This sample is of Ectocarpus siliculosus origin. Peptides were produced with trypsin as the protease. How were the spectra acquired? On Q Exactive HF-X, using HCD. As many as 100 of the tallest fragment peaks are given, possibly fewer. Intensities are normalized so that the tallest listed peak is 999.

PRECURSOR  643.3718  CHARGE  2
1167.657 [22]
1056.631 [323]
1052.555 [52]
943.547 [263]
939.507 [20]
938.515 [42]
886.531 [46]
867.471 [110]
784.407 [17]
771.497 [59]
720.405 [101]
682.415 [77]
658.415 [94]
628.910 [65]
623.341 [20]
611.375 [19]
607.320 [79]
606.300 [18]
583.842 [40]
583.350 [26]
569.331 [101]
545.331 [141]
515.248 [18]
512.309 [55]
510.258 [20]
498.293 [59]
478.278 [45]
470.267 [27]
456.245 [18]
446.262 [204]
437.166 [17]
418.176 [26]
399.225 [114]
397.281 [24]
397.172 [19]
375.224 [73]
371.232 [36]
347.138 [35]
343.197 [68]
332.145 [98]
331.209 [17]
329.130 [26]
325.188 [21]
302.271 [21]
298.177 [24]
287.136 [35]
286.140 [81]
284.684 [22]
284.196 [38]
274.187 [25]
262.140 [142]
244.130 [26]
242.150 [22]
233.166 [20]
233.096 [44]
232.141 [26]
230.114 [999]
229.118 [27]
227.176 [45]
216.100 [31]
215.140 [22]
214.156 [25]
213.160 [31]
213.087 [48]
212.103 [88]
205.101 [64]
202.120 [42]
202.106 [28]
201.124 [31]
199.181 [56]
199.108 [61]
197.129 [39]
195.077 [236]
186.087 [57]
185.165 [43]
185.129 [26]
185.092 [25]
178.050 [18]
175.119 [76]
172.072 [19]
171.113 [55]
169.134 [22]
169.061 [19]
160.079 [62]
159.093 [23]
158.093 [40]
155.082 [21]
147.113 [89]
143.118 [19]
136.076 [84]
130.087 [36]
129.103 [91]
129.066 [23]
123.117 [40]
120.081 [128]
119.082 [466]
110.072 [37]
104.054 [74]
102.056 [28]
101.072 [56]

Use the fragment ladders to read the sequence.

Precursor neutral mass is 1284.729 Da (m/z 643.3718, charge state 2+).

y ladder, read from the C-terminal end, beginning with water plus a proton (19.018):
y1 147.113: +128.095 = K
y2 262.140: +115.027 = D
y3 375.224: +113.084 = L/I
y4 446.262: +71.038 = A
y5 545.331: +99.069 = V
y6 658.415: +113.084 = L/I
y7 771.497: +113.082 = L/I
y8 886.531: +115.034 = D
y9 943.547: +57.016 = G
y10 1056.631: +113.084 = L/I
Between the last y ion and the whole peptide (MH+): 229.11 = tentatively Q + T, order unknown

b ions read from the N-terminal end; the starting point is a proton (1.007):
b2 230.114: +229.107 = tentatively Q + T, order unknown
b3 343.197: +113.083 = L/I
b5 515.248: +172.051 = tentatively D + G, order unknown

From these steps alone: <229.107>LGDLLVALDK. I and L are not distinguished.

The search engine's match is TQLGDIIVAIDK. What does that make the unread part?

229.107: TQ, 229.106 by calculation
The whole peptide comes to 1284.729 Da, against 1284.729 measured.

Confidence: secure
Peak annotations:
immonium Q: 101.072
y1-H2O: 129.103
y1-NH3: 130.087
int. LG-CO: 143.118
y1: 147.113
int. LG: 171.113
int. AI: 185.129
int. IV-CO: 185.165
int. II-CO: 199.181
int. DI-CO: 201.124
a2: 202.120
b2-H2O: 212.103
b2-NH3: 213.087
int. IV: 213.160
int. QL-CO: 214.156
int. II: 227.176
int. DI: 229.118
b2: 230.114
int. QL: 242.150
y2-H2O: 244.130
y2: 262.140
int. IVA: 284.196
int. LGD: 286.140
b3-H2O: 325.188
b3: 343.197
y3: 375.224
int. IIVA: 397.281
int. LGDI: 399.225
y4: 446.262
b5: 515.248
y5: 545.331
y11-H2O++: 583.842
y6: 658.415
y7: 771.497
y8: 886.531
y9: 943.547
y10: 1056.631
y11-NH3: 1167.657
Apparently also in the isolation window: MTNAFLEFVGR, charge 2, m/z 642.82; its peaks: y1 175.119, y2 232.141, b2 233.096, y3 331.209, b3 347.138, b4 418.176, y4 478.278, y5 607.320, y6 720.405, y7 867.471, y8 938.515, y9 1052.555